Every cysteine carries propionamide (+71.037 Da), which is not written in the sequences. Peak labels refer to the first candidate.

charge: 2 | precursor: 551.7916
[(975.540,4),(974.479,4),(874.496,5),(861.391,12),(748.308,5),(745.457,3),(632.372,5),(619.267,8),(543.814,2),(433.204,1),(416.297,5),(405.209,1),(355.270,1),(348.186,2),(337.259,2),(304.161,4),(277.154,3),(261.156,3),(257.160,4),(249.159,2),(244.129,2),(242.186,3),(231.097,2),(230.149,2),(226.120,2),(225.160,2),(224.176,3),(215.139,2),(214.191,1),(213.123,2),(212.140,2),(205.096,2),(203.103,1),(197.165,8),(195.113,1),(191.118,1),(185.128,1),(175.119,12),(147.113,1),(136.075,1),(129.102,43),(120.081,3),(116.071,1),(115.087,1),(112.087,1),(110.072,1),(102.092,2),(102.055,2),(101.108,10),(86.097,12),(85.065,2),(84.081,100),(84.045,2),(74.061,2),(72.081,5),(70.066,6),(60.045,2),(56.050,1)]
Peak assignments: 175.119: y1 +R, 304.161: y2 +E, 433.204: y3 +E, 619.267: y5 +GE, 748.308: y6 +E, 861.391: y7 +L, 974.479: y8 +L, 242.186: b2 +KL, 355.270: b3 +L, 224.176: b2-H2O, 225.160: b2-NH3, 337.259: b3-H2O, 101.108: a1, 214.191: a2, 84.045: immonium E-H2O, 84.081: immonium K-NH3, 86.097: immonium L/I, 102.055: immonium E, 112.087: immonium R-NH3
Candidate sequences:
1. KLLEGEEER (0.99)
Modified residues: none
Monoisotopic mass: 1101.5666 Da
Precursor error: +1.9 ppm
Intensity explained: 57%
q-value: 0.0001
Precursor neutral mass: 1101.569 Da
Stretches of unproven order: G5-E6
Likely also present: KTEITDKLR, charge 2, m/z 552.32; its peaks: 230.149: b2, 416.297: y3, 632.372: y5, 745.457: y6, 874.496: y7, 975.540: y8

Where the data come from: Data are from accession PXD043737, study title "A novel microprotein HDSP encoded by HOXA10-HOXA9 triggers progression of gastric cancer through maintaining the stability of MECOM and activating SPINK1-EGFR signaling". The sample is from Homo sapiens. Digestion enzyme: trypsin. The instrument in this experiment was Q Exactive HF; ions were fragmented by HCD.